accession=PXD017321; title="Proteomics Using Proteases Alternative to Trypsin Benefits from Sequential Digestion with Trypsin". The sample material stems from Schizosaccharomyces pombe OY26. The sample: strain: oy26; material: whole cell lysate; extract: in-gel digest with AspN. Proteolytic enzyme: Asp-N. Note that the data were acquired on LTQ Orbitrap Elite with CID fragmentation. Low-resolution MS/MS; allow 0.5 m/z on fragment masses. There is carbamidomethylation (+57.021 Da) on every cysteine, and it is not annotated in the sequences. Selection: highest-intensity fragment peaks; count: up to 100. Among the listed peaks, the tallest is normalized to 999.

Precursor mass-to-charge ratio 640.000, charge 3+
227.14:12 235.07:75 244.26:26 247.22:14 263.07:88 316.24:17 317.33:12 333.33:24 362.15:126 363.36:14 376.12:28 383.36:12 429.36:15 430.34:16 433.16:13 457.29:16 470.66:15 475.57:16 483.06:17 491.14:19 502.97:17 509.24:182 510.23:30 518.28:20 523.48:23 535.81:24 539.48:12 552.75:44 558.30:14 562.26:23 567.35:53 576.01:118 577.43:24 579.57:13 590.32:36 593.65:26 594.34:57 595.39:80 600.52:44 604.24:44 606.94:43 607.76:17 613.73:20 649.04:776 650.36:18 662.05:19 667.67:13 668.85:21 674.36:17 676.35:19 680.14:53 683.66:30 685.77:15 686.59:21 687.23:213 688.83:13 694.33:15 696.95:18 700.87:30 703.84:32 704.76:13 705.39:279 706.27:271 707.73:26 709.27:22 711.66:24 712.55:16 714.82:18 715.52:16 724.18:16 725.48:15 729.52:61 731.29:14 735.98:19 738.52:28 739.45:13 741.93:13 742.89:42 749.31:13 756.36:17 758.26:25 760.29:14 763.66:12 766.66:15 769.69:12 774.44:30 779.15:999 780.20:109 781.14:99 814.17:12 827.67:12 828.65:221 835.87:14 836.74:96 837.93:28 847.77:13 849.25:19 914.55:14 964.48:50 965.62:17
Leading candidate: DFVFIPERPAEVGKWQ (0.99)
PTMs: none | Molecular formula: C91H132N22O24 | Calculated monoisotopic mass: 1916.9785 Da | Intensity explained: 52% | Cleavages seen: 7 of 15 | Species: Schizosaccharomyces pombe | Neutral mass: 1916.978 Da | Order not shown by the fragments: D1-F2, P6-E7, R8-V12, G13-K14, W15-Q16
Fragment ions:
mz,ion
779.15,y13++
649.04,y11++
705.39,y12++
828.65,y14++
509.24,b4
362.15,b3
263.07,b2
235.07,a2
604.24,b5-H2O
510.23,b4 13C
700.87,b12++
333.33,y2
535.81,y9++